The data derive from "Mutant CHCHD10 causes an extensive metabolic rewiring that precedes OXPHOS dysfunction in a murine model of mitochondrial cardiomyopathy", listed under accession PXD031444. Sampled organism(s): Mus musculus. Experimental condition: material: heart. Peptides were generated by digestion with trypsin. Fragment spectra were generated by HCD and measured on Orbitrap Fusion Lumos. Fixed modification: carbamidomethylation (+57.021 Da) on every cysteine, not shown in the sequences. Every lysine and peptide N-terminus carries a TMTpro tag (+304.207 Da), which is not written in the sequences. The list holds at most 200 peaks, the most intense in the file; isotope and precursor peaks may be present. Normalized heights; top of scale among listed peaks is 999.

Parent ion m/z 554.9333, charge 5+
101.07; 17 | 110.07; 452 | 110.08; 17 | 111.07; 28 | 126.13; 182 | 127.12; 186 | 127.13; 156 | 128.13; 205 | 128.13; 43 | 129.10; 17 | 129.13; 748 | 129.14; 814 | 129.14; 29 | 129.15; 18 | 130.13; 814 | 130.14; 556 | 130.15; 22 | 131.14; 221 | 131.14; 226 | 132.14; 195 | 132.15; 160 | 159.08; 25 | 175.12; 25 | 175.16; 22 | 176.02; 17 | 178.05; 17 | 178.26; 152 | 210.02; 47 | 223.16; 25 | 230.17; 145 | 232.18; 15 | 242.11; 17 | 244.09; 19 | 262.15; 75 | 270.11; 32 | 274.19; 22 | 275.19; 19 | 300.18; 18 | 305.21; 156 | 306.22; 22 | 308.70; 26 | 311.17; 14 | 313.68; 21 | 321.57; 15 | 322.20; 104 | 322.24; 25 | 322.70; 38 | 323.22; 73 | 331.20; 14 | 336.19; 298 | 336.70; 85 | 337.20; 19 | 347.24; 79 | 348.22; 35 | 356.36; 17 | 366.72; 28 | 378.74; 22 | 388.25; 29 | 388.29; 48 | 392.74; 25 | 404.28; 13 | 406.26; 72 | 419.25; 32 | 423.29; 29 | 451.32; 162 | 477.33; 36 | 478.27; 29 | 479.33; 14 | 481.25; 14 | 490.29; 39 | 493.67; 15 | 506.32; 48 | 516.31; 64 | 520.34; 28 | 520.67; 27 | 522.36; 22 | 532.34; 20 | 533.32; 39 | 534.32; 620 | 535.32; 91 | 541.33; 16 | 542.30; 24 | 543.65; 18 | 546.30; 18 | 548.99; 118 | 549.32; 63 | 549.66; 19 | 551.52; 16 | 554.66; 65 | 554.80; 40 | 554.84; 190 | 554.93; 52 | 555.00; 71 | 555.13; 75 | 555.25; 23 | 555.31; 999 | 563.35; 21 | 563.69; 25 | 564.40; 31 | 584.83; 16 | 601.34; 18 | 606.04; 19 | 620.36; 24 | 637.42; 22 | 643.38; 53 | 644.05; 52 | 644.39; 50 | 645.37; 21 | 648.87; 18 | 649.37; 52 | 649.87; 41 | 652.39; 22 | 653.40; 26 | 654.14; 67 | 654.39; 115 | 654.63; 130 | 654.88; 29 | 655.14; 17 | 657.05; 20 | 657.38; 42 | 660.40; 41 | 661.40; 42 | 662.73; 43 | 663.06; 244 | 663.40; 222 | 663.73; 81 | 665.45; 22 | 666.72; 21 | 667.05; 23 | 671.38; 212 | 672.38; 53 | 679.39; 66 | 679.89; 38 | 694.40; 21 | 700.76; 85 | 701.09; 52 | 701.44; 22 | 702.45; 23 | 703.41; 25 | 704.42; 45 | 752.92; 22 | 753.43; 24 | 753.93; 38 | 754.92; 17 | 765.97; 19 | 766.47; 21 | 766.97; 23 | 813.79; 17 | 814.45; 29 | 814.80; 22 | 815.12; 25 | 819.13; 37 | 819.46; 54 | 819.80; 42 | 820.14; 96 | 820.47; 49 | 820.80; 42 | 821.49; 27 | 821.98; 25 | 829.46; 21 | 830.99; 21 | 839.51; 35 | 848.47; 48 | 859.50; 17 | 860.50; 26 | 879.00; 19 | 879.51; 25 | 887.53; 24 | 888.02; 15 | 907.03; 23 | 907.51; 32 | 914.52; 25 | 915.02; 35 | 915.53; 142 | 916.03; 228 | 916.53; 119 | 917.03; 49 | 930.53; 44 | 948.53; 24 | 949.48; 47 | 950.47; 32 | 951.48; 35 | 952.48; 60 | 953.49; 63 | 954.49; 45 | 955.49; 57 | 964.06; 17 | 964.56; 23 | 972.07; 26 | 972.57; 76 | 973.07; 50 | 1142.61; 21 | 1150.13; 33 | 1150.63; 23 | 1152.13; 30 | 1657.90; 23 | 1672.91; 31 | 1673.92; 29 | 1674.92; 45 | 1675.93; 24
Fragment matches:
ion	m/z
y1	451.32
y4+++	477.33
y5+++	520.34
y6+++	563.35
y7+++	606.04
y8+++	644.05
y9+++	663.06
y10+++	700.76
b1	406.26
b2	534.32
b3	671.38
b3++	336.19
b4++	392.74
b6++	478.27
b7++	542.30
b2-H2O	516.31
a2	506.32
a3	643.38
p-NH3^5	551.52
p^5	554.93
immonium Q	101.07
immonium H	110.07
tag ion	305.21
reporter	126.13
reporter	127.12
reporter	127.13
reporter	128.13
reporter	128.13
reporter	129.13
reporter	129.14
reporter	129.14
reporter	129.15
reporter	130.13
reporter	130.14
reporter	130.15
reporter	131.14
reporter	131.14
reporter	132.14
reporter	132.15
immonium H isotope	111.07
tag ion isotope	306.22
b3++ isotope	336.70
b3++ 2nd isotope	337.20
y5+++ isotope	520.67
b2 isotope	535.32
p^5 isotope	555.13
y6+++ isotope	563.69
y8+++ isotope	644.39
y9+++ isotope	663.40
y9+++ 2nd isotope	663.73
b3 isotope	672.38
y10+++ isotope	701.09
Peptide call: TQHIGNQEENKKK
Posterior probability: 99%
Formula: C96[13C]28H208N26[15N]8O35
Monoisotopic mass: 2769.6244 Da
Mass error: +2.1 ppm
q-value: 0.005
Stretches of unproven order: N10-K12